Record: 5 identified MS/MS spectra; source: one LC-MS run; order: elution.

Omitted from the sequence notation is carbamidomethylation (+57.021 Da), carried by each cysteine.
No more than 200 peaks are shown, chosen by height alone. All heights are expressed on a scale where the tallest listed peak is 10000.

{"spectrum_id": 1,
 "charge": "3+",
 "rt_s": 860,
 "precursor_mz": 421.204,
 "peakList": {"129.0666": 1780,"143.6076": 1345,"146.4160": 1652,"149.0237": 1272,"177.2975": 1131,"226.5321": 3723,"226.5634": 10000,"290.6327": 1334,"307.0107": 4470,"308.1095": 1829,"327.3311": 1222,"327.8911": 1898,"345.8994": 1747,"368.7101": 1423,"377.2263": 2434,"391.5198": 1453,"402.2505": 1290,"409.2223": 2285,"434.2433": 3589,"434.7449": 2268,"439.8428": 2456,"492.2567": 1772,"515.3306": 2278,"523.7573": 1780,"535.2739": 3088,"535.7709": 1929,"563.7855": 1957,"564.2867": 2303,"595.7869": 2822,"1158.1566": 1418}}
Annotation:
595.7869,y10²⁺
564.2867,y10-CH4SO²⁺ 13C
409.2223,y6²⁺
563.7855,y10-CH4SO²⁺
129.0666,b2
523.7573,y8²⁺
Plausible peptides:
* AGSDNPEM[+15.9949]IRR (90%)
Mods: oxidation on M8
Protein: ABC transporter substrate-binding protein (NA23_10120, A0AAI8GDN4)
Location: 318-328
Protein's organism: Fervidobacterium islandicum
Observed mass: 1260.590 Da

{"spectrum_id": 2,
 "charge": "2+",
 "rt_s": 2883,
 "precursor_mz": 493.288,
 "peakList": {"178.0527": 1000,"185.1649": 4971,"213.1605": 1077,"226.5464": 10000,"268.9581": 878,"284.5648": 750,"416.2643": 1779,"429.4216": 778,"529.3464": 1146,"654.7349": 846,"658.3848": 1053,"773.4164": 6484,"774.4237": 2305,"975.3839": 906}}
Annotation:
773.4164,y7
185.1649,a2
774.4237,y7 13C
416.2643,y4
529.3464,y5
213.1605,b2
658.3848,y6
Plausible peptides:
* LVDEIGIAR (99%)
Mods: none
Protein: Uncharacterized protein (NA23_08815, A0AAI8CMV1)
Location: 150-158
Protein's organism: Fervidobacterium islandicum
Observed mass: 984.561 Da

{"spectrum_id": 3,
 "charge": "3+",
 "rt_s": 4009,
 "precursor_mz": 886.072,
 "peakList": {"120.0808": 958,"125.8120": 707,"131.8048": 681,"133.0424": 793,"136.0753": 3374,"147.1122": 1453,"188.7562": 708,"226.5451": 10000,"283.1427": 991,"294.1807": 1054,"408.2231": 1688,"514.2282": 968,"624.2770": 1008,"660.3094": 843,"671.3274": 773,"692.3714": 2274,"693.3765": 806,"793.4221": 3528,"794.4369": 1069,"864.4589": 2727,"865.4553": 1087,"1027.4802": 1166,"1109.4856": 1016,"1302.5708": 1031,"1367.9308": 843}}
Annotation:
793.4221,y7
136.0753,Y immonium
864.4589,y8
692.3714,y6
408.2231,y3
147.1122,y1
865.4553,y8 13C
294.1807,y2
1302.5708,y11
1109.4856,b10-NH3
624.2770,b5
283.1427,a2
120.0808,F immonium
693.3765,y6 13C
133.0424,C(cam) immonium
Plausible peptides:
* FYANQTTNSVVEDCYATGQVNFK (90%)
Mods: only the fixed ones
Protein: GLUG domain-containing protein (NA23_10010, A0AAI8GDW1)
Location: 605-627
Protein's organism: Fervidobacterium islandicum
Observed mass: 2655.194 Da

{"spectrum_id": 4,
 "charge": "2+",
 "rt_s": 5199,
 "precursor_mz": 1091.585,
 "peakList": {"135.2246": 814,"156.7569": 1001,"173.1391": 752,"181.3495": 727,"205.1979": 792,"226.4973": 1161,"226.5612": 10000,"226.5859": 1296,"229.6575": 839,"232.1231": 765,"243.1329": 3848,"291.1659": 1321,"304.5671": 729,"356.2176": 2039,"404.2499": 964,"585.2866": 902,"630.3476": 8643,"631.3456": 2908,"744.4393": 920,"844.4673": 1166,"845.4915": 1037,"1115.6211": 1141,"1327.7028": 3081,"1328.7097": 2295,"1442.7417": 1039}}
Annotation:
630.3476,y6
243.1329,b2
1327.7028,y13
631.3456,y6 13C
1328.7097,y13 13C
356.2176,b3
291.1659,y3
844.4673,y8
1115.6211,y11
404.2499,y4
585.2866,int. PDTGIT
Plausible peptides:
* LEILNSANPDTGITIPEISGK (90%)
Mods: none
Protein: GLUG domain-containing protein (NA23_10010, A0AAI8GDW1)
Location: 49-69
Protein's organism: Fervidobacterium islandicum
Observed mass: 2181.155 Da

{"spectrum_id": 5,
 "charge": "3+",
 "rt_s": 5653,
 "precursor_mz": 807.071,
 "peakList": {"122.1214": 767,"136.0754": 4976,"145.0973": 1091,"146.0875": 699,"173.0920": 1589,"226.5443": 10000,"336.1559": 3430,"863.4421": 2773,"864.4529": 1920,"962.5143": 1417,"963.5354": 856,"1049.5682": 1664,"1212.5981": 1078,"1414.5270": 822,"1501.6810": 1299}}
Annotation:
136.0754,Y immonium
336.1559,b3
863.4421,y7
864.4529,y7 13C
1049.5682,y9
173.0920,b2
962.5143,y8
1501.6810,y13
145.0973,a2
1212.5981,y10
Plausible peptides:
* TAYIIQDISSDYSVGLAHYFR (90%)
Mods: none
Protein: ABC transporter substrate-binding protein (NA23_10125, A0AAI8CM95)
Location: 155-175
Protein's organism: Fervidobacterium islandicum
Observed mass: 2418.191 Da

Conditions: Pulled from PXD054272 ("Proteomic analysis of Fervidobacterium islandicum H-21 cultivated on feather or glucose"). The sample originates from Fervidobacterium islandicum. The study asks which enzymes the thermophilic anaerobe Fervidobacterium islandicum H-21 uses to degrade feather keratin. Cells were grown with chicken feather or glucose as sole carbon source, and the cellular proteome and exoproteome were compared by label-free shotgun proteomics. Bead-beating protein extraction, short SDS-PAGE migration, single-band excision, cysteine alkylation, trypsin digestion; data-dependent LC-MS/MS on an Orbitrap Exploris 480; spectral-count quantification. Peptides were generated by digestion with trypsin. The spectra were recorded on Orbitrap Exploris 480.